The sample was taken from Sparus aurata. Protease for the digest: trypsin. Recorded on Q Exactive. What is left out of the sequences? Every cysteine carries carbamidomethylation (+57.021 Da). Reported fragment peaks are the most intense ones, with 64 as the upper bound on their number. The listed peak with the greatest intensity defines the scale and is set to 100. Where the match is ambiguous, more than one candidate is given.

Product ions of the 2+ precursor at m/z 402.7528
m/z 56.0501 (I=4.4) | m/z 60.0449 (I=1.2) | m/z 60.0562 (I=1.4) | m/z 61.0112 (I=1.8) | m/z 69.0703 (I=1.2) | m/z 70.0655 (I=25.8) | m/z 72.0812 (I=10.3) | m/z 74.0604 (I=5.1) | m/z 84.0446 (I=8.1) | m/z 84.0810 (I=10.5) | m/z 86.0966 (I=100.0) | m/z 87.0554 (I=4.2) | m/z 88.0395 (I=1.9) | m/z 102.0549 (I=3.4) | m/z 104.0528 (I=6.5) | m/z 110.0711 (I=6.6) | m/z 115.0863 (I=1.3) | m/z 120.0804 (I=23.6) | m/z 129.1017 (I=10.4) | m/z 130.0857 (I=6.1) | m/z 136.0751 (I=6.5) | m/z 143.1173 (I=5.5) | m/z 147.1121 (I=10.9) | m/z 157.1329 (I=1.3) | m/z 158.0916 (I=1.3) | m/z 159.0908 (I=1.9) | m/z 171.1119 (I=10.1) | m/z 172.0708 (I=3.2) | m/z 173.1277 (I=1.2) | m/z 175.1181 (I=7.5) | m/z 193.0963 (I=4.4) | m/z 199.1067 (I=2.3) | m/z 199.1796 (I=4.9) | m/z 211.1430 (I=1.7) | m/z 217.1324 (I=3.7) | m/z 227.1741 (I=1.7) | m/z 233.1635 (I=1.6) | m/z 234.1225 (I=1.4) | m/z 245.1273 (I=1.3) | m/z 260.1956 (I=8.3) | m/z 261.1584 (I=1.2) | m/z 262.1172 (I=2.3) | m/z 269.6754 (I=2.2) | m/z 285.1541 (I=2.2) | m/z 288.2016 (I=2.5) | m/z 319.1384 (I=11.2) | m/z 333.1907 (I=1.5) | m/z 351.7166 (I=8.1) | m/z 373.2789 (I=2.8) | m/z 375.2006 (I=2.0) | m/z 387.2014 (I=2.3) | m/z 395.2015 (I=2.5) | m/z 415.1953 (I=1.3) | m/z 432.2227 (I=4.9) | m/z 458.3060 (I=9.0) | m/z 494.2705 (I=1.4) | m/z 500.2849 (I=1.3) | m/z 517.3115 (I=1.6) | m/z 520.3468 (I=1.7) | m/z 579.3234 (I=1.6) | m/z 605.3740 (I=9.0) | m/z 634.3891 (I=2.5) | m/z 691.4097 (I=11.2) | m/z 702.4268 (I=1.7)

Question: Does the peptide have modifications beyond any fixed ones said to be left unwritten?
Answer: No, nothing to report.

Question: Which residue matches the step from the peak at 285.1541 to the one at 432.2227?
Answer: A difference of 147.0686 is observed; it matches phenylalanine (F), residue mass 147.0684.

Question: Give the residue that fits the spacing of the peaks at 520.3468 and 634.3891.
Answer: The match is asparagine (N): gap 114.0423, residue mass 114.0429.

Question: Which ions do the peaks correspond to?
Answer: 147.11 (y(1) +K), 260.20 (y(2) +L), 373.28 (y(3) +I), 520.35 (y(4) +F), 634.39 (y(5) +N), 691.41 (y(6) +G), 171.11 (b(2) +LG), 285.15 (b(3) +N), 432.22 (b(4) +F), 129.10 (y(1)-H2O), 130.09 (y(1)-NH3), 415.20 (b(4)-NH3), 143.12 (a(2)), 172.07 (int(GN)), 199.18 (int(IL-CO)), 227.17 (int(IL)), 233.16 (int(FI-CO)), 234.12 (int(NF-CO)), 261.16 (int(FI)), 262.12 (int(NF)), 319.14 (int(GNF)), 375.20 (int(NFI)), 84.08 (imm K-NH3), 86.10 (imm L/I), 87.06 (imm N), 120.08 (imm F)

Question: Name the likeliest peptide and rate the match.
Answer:
- LGNFILK (confidence 99%)

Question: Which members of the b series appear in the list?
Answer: b2, b3 and b4.

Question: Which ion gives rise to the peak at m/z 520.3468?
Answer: m/z 520.3468 is y(4): the last 4 residues (FILK), charge 1+.

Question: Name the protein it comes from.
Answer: AIG1-type G domain-containing protein (A0A671UC26), residues 45 to 51; number of other genes with the same peptide: 1.